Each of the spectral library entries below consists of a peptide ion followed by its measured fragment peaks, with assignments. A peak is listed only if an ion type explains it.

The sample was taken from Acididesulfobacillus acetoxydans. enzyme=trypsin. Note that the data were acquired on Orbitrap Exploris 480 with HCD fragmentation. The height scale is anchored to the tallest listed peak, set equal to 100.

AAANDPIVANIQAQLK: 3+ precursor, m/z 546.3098
m/z=587.354 | y=100 | ann=y5 / m/z=885.521 | y=90 | ann=y8 / m/z=653.329 | y=86 | ann=b7 / m/z=814.482 | y=72 | ann=y7 / m/z=443.190 | y=65 | ann=b5 / m/z=115.087 | y=55 | ann=a2 / m/z=459.294 | y=54 | ann=y4 / m/z=143.082 | y=48 | ann=b2 /
m/z=700.437 | y=48 | ann=y6 / m/z=984.591 | y=47 | ann=y9 / m/z=129.103 | y=46 | ann=y1-H2O / m/z=752.399 | y=40 | ann=b8 / m/z=570.332 | y=36 | ann=y5-NH3 / m/z=183.150 | y=29 | ann=internal PI-CO / m/z=186.088 | y=29 | ann=internal AN / m/z=211.145 | y=25 | ann=internal PI /
m/z=523.216 | y=24 | ann=b6-NH3 / m/z=147.114 | y=22 | ann=y1 / m/z=301.117 | y=20 | ann=internal AND / m/z=425.179 | y=19 | ann=b5-H2O / m/z=967.571 | y=15 | ann=y9-NH3 / m/z=388.258 | y=15 | ann=y3 / m/z=328.163 | y=14 | ann=b4 / m/z=625.337 | y=14 | ann=a7 /
m/z=326.175 | y=13 | ann=internal DPI / m/z=214.120 | y=13 | ann=b3 / m/z=735.374 | y=12 | ann=b8-NH3 / m/z=823.443 | y=12 | ann=b9 / m/z=636.301 | y=12 | ann=b7-NH3 / m/z=311.135 | y=11 | ann=b4-NH3 / m/z=371.231 | y=11 | ann=y3-NH3 / m/z=372.154 | y=11 | ann=internal AAND /
m/z=260.198 | y=11 | ann=y2 / m/z=143.119 | y=11 | ann=internal VA-CO / m/z=370.248 | y=10 | ann=y3-H2O / m/z=101.072 | y=10 | ann=Imm-Q / m/z=285.155 | y=10 | ann=internal VAN / m/z=426.166 | y=10 | ann=b5-NH3 / m/z=171.114 | y=10 | ann=internal VA / m/z=797.460 | y=10 | ann=y7-NH3 /
m/z=200.104 | y=9 | ann=internal QA / m/z=310.215 | y=9 | ann=internal PIV / m/z=937.476 | y=8 | ann=b10 / m/z=398.173 | y=8 | ann=internal ANDP / m/z=327.131 | y=8 | ann=internal NDP / m/z=242.151 | y=7 | ann=internal IQ / m/z=299.175 | y=7 | ann=internal ANI / m/z=440.220 | y=7 | ann=internal NDPI
Est. probability: 0.99